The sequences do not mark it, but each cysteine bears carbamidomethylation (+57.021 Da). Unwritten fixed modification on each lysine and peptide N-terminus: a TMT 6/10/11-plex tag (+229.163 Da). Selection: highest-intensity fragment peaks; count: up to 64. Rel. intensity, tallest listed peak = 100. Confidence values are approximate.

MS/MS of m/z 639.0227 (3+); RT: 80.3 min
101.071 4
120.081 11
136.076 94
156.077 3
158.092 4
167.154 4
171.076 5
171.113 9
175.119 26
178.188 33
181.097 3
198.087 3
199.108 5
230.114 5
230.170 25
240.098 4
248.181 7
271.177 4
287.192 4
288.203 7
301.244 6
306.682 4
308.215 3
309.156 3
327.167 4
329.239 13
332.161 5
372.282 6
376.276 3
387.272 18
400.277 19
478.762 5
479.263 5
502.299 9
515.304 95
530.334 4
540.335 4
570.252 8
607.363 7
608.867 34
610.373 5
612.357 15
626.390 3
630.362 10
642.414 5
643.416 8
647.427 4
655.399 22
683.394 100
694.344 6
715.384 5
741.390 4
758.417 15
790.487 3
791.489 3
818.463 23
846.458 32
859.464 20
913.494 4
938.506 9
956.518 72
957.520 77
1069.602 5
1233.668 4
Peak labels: {"175.12": "y1 +R", "288.20": "y2 +L", "387.27": "y3 +V", "502.30": "y4 +D", "630.36": "y5 +Q", "758.42": "y6 +Q", "859.46": "y7 +T", "956.52": "y8 +P", "478.76": "y8^2", "1069.60": "y9 +L", "329.24": "b1 +V", "400.28": "b2 +A", "515.30": "b3 +D", "612.36": "b4 +P", "683.39": "b5 +A", "846.46": "b6 +Y", "158.09": "y1-NH3", "271.18": "y2-NH3", "741.39": "y6-NH3", "938.51": "y8-H2O", "301.24": "a1", "372.28": "a2", "655.40": "a5", "818.46": "a6", "171.11": "int PT-CO", "181.10": "int PT-H2O", "199.11": "int PT", "230.11": "int TQ", "309.16": "int PTQ-H2O", "327.17": "int PTQ", "332.16": "int PAY", "570.25": "int PTQQD", "101.07": "immonium Q", "136.08": "immonium Y", "230.17": "cleaved tag", "479.26": "y8^2 13C", "957.52": "y8 13C"}
Interpretation: VADPAYLPTQQDVLR (99%)
Modifications: only the fixed ones | Elemental formula: C83[13C]4H140N21[15N]O26 | Calculated mass: 1914.0414 Da | Explained intensity: 81% | Bonds covered: 14 of 14 | Organism: Homo sapiens

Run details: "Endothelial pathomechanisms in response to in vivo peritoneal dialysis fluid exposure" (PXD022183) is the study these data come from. The biological material was derived from Homo sapiens. The proteins had been digested by trypsin. Instrument and fragmentation method: Q Exactive, HCD.